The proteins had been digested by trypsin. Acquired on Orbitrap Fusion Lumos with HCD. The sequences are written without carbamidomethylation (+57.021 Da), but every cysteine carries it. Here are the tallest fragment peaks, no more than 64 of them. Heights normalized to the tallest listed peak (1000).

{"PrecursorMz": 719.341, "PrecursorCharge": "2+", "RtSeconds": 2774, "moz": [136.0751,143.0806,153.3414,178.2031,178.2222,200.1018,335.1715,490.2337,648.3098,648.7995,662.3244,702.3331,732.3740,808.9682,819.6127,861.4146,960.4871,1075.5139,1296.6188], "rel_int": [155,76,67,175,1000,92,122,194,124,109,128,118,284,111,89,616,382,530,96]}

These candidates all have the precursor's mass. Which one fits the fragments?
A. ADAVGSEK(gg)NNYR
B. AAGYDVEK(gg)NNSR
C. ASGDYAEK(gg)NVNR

B fits best. Matched b and y ion counts: 0 for A, 8 for B and 0 for C.

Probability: 99%
Identified fragments: y4 (490.2337) | y5 (732.3740) | y6 (861.4146) | y7 (960.4871) | y8 (1075.5139) | y10^2+ (648.3098) | b2 (143.0806) | b3 (200.1018) | imm(Y) (136.0751)